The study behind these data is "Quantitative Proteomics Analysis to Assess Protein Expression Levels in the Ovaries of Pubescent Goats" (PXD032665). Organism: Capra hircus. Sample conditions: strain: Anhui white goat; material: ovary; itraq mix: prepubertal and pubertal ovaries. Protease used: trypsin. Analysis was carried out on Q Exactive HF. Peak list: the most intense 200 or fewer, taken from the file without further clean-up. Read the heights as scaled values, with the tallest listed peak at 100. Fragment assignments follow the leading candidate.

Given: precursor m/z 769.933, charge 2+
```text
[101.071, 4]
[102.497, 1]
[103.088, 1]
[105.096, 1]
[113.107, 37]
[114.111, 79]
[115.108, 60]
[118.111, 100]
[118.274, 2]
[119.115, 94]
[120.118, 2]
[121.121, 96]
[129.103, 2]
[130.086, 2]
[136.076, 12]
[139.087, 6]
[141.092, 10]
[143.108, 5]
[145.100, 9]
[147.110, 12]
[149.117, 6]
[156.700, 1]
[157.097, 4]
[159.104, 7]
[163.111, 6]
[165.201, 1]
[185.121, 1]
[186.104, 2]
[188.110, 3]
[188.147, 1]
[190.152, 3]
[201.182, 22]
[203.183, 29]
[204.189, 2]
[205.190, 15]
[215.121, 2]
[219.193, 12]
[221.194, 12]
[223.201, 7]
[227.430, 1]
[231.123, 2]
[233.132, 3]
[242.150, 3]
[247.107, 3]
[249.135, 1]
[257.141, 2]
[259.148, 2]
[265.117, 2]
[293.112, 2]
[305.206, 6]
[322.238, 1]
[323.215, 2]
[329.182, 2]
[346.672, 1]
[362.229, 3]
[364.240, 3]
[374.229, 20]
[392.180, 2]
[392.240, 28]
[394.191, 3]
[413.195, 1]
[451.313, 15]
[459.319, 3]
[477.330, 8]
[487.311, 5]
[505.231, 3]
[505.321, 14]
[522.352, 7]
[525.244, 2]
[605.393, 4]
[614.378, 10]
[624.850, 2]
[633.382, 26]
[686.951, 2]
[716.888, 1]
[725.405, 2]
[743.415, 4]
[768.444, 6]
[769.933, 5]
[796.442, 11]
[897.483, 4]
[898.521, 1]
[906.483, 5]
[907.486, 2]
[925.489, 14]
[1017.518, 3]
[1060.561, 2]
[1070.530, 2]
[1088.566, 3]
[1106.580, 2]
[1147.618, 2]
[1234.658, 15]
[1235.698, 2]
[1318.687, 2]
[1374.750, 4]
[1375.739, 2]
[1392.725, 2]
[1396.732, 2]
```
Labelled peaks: y1+ +K[iTRAQ8plex] = 451.313, y2+ +Y = 614.378, y3+ +E = 743.415, y4+ +Y = 906.483, y6+ +LQ = 1147.618, b1+ +[iTRAQ8plex]-S = 392.240, b2+ +L = 505.321, b3+ +Q = 633.382, b4+ +Y = 796.442, b5+ +E = 925.489, y3-H2O+ = 725.405, y5-NH3+ = 1017.518, b2-H2O+ = 487.311, b6-H2O+ = 1070.530, a1+ = 364.240, a2+ = 477.330, a3+ = 605.393, a4+ = 768.444, a5+ = 897.483, precursor++ = 769.933, Imm-Q = 101.071, Imm-Y = 136.076, reporter ion = 113.107, reporter ion = 114.111, reporter ion = 115.108, reporter ion = 118.111, reporter ion = 119.115, reporter ion = 120.118, reporter ion = 121.121, y4+ isotope = 907.486
Candidate peptides:
1. [iTRAQ8plex]-SLQYEYK[iTRAQ8plex] (prob. 99%)
Chemical formula: C57[13C]14H111N15[15N]2O20
Monoisotopic mass: 1537.8602 Da
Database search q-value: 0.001